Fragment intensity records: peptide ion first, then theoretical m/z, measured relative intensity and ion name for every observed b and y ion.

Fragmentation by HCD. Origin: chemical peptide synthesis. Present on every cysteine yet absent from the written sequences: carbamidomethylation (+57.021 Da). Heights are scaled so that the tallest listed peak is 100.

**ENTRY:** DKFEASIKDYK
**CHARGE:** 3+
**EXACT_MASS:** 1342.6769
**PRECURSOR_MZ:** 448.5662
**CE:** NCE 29
m/z:147.113; ab:17; id:y1 | m/z:244.129; ab:16; id:b2 | m/z:277.153; ab:3; id:y4^2 | m/z:310.176; ab:100; id:y2 | m/z:333.695; ab:2; id:y5^2 | m/z:377.211; ab:3; id:y6^2 | m/z:391.198; ab:6; id:b3 | m/z:412.729; ab:9; id:y7^2 | m/z:425.203; ab:9; id:y3 | m/z:460.248; ab:10; id:b8^2 |
m/z:477.251; ab:6; id:y8^2 | m/z:517.761; ab:53; id:b9^2 | m/z:520.240; ab:6; id:b4 | m/z:550.785; ab:39; id:y9^2 | m/z:553.298; ab:14; id:y4 | m/z:591.277; ab:5; id:b5 | m/z:599.293; ab:2; id:b10^2 | m/z:614.832; ab:1; id:y10^2 | m/z:666.382; ab:4; id:y5 | m/z:678.309; ab:6; id:b6 |
m/z:753.414; ab:6; id:y6 | m/z:791.393; ab:18; id:b7 | m/z:824.451; ab:11; id:y7 | m/z:953.494; ab:2; id:y8

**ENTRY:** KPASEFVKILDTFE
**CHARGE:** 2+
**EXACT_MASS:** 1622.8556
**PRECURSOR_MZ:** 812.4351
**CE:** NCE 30
m/z:148.060; ab:33; id:y1 | m/z:226.155; ab:44; id:b2 | m/z:295.129; ab:100; id:y2 | m/z:297.192; ab:22; id:b3 | m/z:384.224; ab:11; id:b4 | m/z:396.177; ab:22; id:y3 | m/z:500.795; ab:11; id:b9^2 | m/z:511.203; ab:11; id:y4 | m/z:513.267; ab:33; id:b5 | m/z:557.337; ab:22; id:b10^2 |
m/z:614.850; ab:67; id:b11^2 | m/z:624.288; ab:22; id:y5 | m/z:660.335; ab:33; id:b6 | m/z:665.374; ab:67; id:b12^2 | m/z:738.909; ab:89; id:b13^2 | m/z:748.388; ab:44; id:y13^2 | m/z:759.404; ab:100; id:b7 | m/z:865.467; ab:33; id:y7 | m/z:887.499; ab:44; id:b8 | m/z:964.535; ab:22; id:y8 |
m/z:1000.583; ab:56; id:b9 | m/z:1111.603; ab:22; id:y9 | m/z:1113.667; ab:33; id:b10 | m/z:1228.694; ab:33; id:b11 | m/z:1327.678; ab:11; id:y11 | m/z:1495.768; ab:11; id:y13

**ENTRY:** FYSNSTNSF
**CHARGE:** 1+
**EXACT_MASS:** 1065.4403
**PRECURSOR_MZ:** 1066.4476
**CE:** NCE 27
m/z:253.118; ab:13; id:y2 | m/z:311.139; ab:100; id:b2 | m/z:367.161; ab:44; id:y3 | m/z:398.171; ab:46; id:b3 | m/z:468.209; ab:32; id:y4 | m/z:512.214; ab:51; id:b4 | m/z:555.241; ab:27; id:y5 | m/z:599.246; ab:77; id:b5 | m/z:669.284; ab:29; id:y6 | m/z:700.294; ab:28; id:b6 |
m/z:756.316; ab:45; id:y7 | m/z:814.337; ab:49; id:b7 | m/z:901.369; ab:70; id:b8 | m/z:919.379; ab:13; id:y8

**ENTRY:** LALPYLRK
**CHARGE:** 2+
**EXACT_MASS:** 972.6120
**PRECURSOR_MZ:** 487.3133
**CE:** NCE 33
m/z:147.113; ab:11; id:y1 | m/z:185.128; ab:37; id:b2 | m/z:298.213; ab:2; id:b3 | m/z:303.214; ab:2; id:y2 | m/z:338.711; ab:37; id:y5^2 | m/z:395.253; ab:8; id:y6^2 | m/z:416.298; ab:4; id:y3 | m/z:430.771; ab:1; id:y7^2 | m/z:579.361; ab:12; id:y4 | m/z:676.414; ab:100; id:y5 |
m/z:789.498; ab:14; id:y6 | m/z:860.535; ab:9; id:y7

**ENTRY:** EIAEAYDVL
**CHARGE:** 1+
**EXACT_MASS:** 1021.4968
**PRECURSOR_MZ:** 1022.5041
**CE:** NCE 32
m/z:231.170; ab:23; id:y2 | m/z:243.134; ab:70; id:b2 | m/z:314.171; ab:100; id:b3 | m/z:443.214; ab:100; id:b4 | m/z:514.251; ab:70; id:b5 | m/z:677.314; ab:17; id:b6 | m/z:792.341; ab:26; id:b7